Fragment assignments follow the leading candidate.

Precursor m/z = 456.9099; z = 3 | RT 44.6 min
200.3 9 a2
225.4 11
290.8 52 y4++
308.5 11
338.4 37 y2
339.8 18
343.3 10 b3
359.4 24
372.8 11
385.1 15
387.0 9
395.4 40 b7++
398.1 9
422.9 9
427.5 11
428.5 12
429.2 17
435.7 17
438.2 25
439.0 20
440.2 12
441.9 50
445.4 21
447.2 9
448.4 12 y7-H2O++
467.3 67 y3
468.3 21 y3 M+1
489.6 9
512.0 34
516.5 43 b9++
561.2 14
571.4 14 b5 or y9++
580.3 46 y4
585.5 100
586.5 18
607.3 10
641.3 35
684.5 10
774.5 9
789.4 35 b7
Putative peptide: VKDLDFALEYR
Certainty: firm, 99%
Formula: C63H97N15O19
Backbone bonds with an ion: 4 of 10
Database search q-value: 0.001
Termini: one end was not made by the enzyme
Order not shown by the fragments: V1-D3, L4-A7, Y10-R11

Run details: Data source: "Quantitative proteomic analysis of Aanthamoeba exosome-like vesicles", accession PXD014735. Organism(s): Acanthamoeba castellanii. Conditions of this sample: strain: ATCC 30010; material: extracellular vesicles from culture supernatant; medium: PYG medium (proteose peptone yeast extract glucose); extract: exosome-like vesicle protein, trypsin digest, desalted. Digestion of the proteins employed trypsin. The measurements used LTQ Orbitrap as the mass spectrometer and CID for fragmentation. Expect fragment mass errors of up to 0.5 m/z.